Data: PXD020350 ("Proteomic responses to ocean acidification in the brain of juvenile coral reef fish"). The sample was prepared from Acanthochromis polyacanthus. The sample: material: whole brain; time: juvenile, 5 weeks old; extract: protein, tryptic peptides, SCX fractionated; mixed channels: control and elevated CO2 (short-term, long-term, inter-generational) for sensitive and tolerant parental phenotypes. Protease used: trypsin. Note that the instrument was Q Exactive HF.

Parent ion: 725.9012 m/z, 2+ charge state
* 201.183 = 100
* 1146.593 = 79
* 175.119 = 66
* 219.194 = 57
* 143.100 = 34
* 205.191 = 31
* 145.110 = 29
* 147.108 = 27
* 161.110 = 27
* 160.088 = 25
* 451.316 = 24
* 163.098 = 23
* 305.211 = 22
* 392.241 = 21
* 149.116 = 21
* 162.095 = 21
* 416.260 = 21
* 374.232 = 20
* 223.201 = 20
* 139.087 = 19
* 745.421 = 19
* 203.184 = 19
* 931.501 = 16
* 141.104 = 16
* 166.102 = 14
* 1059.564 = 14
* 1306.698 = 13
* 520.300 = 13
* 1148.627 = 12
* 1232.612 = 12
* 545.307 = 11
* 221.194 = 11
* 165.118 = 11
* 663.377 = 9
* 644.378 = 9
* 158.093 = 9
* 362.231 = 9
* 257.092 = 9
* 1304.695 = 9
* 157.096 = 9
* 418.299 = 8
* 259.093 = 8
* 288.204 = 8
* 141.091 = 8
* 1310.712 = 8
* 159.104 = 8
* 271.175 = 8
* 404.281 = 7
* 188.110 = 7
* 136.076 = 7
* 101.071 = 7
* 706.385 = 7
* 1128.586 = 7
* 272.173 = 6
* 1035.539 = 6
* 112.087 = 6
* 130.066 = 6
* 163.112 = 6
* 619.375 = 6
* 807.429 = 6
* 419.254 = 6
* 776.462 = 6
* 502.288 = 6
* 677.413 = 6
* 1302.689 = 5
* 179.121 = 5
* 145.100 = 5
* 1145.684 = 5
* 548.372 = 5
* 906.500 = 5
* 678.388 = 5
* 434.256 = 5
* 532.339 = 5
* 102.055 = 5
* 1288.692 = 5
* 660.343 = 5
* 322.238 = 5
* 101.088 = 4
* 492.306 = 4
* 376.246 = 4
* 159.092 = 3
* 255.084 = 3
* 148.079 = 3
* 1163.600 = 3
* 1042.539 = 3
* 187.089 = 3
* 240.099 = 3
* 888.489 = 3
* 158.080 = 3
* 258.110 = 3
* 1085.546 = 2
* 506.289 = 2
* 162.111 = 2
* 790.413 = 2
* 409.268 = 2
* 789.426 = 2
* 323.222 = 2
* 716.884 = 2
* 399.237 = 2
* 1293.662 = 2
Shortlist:
#1 [+304.2054]-SQWTVEQLR (prob. 99%)
Modifications: an iTRAQ 8-plex tag on the N-terminus | Formula: C57[13C]7H103N18[15N]O19 | Precursor error: -0.3 ppm | Matched intensity: 32% | Bond coverage: 8 of 8 | Measured neutral mass: 1449.788 Da | Residues the ladder does not order: none
Peaks accounted for:
m/z 101.071: imm. Q
m/z 102.055: imm. E
m/z 112.087: imm. R-NH3
m/z 158.093: y1-NH3
m/z 159.092: imm. W
m/z 175.119: y1
m/z 271.175: y2-NH3
m/z 288.204: y2
m/z 305.211: intact tag
m/z 392.241: b1
m/z 399.237: y3-NH3
m/z 416.260: y3
m/z 492.306: a2
m/z 502.288: b2-H2O
m/z 520.300: b2
m/z 545.307: y4
m/z 644.378: y5
m/z 678.388: a3
m/z 706.385: b3
m/z 716.884: prec-H2O^2+
m/z 745.421: y6
m/z 789.426: b4-H2O
m/z 790.413: b4-NH3
m/z 807.429: b4
m/z 888.489: b5-H2O
m/z 906.500: b5
m/z 931.501: y7
m/z 1035.539: b6
m/z 1042.539: y8-NH3
m/z 1059.564: y8
m/z 1146.593: b7-NH3
m/z 1163.600: b7